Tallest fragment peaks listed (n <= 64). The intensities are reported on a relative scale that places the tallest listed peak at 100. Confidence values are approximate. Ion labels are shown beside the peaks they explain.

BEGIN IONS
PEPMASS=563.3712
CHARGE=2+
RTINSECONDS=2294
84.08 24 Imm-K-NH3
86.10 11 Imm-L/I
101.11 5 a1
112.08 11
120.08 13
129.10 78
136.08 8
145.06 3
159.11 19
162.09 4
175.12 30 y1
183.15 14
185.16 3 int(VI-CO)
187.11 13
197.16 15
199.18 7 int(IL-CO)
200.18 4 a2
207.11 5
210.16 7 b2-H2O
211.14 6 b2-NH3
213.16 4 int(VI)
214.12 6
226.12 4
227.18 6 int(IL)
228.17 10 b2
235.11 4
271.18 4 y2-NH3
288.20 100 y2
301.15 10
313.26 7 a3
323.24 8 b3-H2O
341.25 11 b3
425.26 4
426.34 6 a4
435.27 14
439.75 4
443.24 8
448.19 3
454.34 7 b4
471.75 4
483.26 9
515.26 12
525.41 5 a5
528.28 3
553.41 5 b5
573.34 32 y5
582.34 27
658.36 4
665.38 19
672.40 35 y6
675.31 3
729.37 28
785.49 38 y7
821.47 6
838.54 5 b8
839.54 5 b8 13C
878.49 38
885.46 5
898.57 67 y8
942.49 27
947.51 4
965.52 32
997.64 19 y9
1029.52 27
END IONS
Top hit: KVILVGLDIR (almost certain, 99%)
Theoretical neutral mass: 1124.7281 Da
Cleavages seen: 7 of 9
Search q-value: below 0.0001
Neutral mass: 1124.728 Da
Residues whose order the peaks leave open: G6-D8

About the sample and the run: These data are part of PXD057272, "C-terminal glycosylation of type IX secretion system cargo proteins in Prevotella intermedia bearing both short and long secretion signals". The sample was obtained from Prevotella intermedia ATCC 25611 = DSM 20706. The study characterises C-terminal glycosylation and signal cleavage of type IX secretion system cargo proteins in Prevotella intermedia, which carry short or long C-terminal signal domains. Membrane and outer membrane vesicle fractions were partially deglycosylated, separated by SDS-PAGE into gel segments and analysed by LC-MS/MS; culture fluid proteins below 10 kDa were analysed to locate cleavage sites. Recorded for this sample: strain: ATCC 25611; medium: brain-heart infusion and tryptic soy broth with hemin, vitamin K and cysteine; time: 24 h growth. Digestion was done with trypsin. Source instrument: Orbitrap Fusion Lumos.